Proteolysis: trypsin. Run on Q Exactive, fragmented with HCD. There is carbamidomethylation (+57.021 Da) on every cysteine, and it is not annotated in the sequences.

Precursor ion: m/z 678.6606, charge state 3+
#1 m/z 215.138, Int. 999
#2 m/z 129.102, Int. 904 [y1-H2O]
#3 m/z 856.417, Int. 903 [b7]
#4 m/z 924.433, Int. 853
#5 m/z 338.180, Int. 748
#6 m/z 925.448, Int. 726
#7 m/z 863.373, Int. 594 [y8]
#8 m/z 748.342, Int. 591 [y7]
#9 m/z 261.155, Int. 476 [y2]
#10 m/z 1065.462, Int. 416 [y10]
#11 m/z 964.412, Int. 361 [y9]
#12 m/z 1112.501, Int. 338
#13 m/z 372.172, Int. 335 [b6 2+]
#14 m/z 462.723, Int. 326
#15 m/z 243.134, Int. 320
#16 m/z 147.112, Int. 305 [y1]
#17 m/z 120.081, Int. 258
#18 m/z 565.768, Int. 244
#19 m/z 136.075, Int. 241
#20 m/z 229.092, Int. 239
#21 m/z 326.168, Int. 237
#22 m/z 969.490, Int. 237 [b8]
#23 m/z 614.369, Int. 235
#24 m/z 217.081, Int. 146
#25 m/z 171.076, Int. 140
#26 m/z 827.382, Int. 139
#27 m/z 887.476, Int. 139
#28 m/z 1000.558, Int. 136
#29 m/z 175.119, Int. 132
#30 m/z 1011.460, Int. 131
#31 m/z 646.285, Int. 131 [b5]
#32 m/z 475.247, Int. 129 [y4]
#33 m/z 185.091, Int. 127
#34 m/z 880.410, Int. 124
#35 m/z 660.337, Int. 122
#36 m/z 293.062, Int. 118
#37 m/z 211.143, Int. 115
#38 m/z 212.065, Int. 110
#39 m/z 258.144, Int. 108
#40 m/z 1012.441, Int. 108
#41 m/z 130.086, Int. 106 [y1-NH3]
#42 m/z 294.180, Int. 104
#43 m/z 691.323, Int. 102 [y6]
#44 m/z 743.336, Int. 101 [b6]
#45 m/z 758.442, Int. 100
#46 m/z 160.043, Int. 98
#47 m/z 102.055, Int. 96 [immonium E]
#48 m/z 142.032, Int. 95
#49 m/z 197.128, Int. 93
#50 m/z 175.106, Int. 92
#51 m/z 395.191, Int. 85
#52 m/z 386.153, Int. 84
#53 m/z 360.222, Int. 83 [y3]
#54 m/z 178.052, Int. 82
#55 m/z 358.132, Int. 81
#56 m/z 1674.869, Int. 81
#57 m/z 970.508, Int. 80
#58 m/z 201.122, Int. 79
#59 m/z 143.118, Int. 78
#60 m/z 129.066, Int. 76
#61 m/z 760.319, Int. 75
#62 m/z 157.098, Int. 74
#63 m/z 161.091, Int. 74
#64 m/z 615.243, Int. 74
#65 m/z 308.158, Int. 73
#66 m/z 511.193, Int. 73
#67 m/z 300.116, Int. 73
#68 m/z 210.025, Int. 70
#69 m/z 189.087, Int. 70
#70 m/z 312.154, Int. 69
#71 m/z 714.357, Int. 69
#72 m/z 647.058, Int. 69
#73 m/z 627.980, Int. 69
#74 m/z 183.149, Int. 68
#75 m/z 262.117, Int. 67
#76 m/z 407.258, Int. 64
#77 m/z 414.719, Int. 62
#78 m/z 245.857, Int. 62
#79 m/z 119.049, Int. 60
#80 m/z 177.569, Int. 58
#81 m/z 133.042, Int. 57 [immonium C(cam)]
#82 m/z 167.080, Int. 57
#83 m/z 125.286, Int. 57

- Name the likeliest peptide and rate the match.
  LKDCEPLITTDGSEDVNK
P(correct): 0.99

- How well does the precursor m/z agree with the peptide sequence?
  Using the theoretical m/z of 678.6614, one obtains an error of -1.1 ppm.

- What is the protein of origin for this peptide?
  ALA-interacting subunit (DDB_G0276567, Q551J1, Dictyostelium discoideum), residues 127 to 144.